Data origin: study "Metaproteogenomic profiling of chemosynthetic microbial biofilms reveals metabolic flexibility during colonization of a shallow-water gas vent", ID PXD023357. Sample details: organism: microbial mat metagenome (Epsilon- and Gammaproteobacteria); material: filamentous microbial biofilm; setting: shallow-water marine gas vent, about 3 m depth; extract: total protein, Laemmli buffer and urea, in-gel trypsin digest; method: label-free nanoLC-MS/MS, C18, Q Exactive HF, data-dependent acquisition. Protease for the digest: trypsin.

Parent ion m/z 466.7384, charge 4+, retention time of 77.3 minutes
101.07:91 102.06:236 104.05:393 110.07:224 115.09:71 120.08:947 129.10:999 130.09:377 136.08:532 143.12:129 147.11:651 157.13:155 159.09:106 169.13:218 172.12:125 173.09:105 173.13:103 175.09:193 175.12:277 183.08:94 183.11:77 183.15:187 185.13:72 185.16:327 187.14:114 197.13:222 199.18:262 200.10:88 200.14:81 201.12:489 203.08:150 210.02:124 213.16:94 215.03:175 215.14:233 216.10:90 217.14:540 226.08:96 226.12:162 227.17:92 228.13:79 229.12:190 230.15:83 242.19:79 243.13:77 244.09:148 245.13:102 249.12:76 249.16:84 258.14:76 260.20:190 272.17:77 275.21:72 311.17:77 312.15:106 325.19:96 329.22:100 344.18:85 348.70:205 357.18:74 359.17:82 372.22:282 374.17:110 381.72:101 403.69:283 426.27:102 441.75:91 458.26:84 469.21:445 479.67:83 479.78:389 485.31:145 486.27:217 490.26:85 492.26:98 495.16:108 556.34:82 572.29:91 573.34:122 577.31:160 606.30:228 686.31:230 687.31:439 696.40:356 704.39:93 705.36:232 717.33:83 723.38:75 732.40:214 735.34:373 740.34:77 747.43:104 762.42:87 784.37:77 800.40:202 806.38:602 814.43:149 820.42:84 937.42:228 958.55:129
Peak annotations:
147.11 y1 +K
275.21 y2 +K
492.26 y4 +C(cam)G
606.30 y5 +N
735.34 y6 +E
806.38 y7 +A
403.69 y7++
937.42 y8 +M
469.21 y8++
242.19 b2 +LK
458.26 b4 +DT
814.43 b7 +LNE
129.10 y1-H2O
130.09 y1-NH3
717.33 y6-H2O
359.17 y6-H2O++
329.22 a3
357.18 internal-LNE
374.17 internal-EIM
102.06 imm. E
104.05 imm. M
Best hit: LKDTLNEIMAENC(cam)GKK
How sure: 99%
PTMs: carbamidomethylation on C13
Molecular formula: C77H134N22O27S2
Calculated monoisotopic mass: 1862.9230 Da
Error: +0.8 ppm
Explained intensity: 30%
Observed mass: 1862.924 Da
Order not fixed by the main ion series: L1-K2, D3-T4, L5-E7, C13-G14